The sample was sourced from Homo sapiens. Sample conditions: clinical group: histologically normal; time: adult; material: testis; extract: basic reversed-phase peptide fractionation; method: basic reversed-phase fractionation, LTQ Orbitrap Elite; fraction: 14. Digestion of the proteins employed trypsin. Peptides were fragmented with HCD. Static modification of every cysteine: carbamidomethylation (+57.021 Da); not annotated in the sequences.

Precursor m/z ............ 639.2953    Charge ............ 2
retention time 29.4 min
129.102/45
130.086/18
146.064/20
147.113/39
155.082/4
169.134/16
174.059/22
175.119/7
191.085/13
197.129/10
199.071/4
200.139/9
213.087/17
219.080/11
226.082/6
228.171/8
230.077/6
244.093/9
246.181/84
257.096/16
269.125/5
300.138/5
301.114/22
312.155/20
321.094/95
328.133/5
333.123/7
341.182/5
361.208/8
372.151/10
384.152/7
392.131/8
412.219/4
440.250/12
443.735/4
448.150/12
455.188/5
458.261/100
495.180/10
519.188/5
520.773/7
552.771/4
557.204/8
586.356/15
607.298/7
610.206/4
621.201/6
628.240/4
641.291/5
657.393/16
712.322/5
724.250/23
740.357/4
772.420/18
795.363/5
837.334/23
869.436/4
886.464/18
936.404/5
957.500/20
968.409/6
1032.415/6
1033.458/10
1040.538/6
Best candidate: (+42.01)-MM(+15.99)ANDAKPDVK (98%)
PTMs: acetylation on the N-terminus and oxidation on M2; Elemental formula: C52H88N14O19S2; Protein match: Transketolase-like protein 2 (TKTL2, Q9H0I9); Position in protein: 1-11; Taxon: Homo sapiens; Measured neutral mass: 1276.576 Da; Residues whose order the peaks leave open: none
Explained peaks:
y1-H2O: 129.10
y1-NH3: 130.09
a1: 146.06
y1: 147.11
b1: 174.06
int. M(+15.99)A-CO: 191.09
int. AK: 200.14
int. PD: 213.09
int. M(+15.99)A: 219.08
y2-H2O: 228.17
int. ND: 230.08
y2: 246.18
b2-CH4SO: 257.10
int. AND: 301.11
int. PDV: 312.16
b2: 321.09
b3-CH4SO: 328.13
int. M(+15.99)AN: 333.12
int. KPD: 341.18
y3: 361.21
int. ANDA: 372.15
b3: 392.13
int. DAKP: 412.22
y4-H2O: 440.25
y8^2: 443.74
int. M(+15.99)AND: 448.15
y4: 458.26
y10-CH4SO^2: 520.77
y10^2: 552.77
b5-CH4SO: 557.20
y5: 586.36
parent-CH4SO^2: 607.30
b5: 621.20
b6-CH4SO: 628.24
y6: 657.39
y7: 772.42
y8-NH3: 869.44
y8: 886.46
y9: 957.50
b9-CH4SO: 968.41
b9: 1032.42
y10-CH4SO: 1040.54